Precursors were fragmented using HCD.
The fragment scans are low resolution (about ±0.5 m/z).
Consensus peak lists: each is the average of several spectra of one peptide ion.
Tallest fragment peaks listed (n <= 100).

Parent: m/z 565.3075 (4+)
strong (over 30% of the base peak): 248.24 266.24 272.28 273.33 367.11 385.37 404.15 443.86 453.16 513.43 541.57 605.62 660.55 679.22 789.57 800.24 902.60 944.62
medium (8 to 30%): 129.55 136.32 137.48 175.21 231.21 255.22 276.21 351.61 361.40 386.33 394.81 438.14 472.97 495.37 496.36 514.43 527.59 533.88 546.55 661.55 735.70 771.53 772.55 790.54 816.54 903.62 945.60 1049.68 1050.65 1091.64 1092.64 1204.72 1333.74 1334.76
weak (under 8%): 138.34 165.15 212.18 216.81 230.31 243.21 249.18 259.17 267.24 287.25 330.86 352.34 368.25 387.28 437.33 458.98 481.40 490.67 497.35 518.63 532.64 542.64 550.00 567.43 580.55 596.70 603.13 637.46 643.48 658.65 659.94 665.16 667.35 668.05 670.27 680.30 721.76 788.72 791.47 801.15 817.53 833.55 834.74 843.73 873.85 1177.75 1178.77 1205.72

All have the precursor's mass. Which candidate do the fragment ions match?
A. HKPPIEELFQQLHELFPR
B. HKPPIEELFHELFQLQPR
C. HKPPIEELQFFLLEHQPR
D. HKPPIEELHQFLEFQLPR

Chosen: D (HKPPIEELHQFLEFQLPR). The matched b and y ions number 17 for A, 21 for B, 11 for C and 31 for D.

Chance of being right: 0.99
Peak labels:
175.21: y1
272.28: y2
385.37: y3
513.43: y4
660.55: y5
330.86: y5^2
789.57: y6
902.60: y7
1049.68: y8
1177.75: y9
843.73: y13^2
266.24: b2
287.25: b5^2
944.62: b8
472.97: b8^2
541.57: b9^2
361.40: b9^3
605.62: b10^2
404.15: b10^3
679.22: b11^2
453.16: b11^3
735.70: b12^2
800.24: b13^2
533.88: b13^3
255.22: y2-17
495.37: y4-18
496.36: y4-17
643.48: y5-17
771.53: y6-18
248.24: b2-18
386.33: y3 13C
497.35: y4-17 13C
514.43: y4 13C
661.55: y5 13C
790.54: y6 13C
903.62: y7 13C
945.60: b8 13C
1050.65: y8 13C
1178.77: y9 13C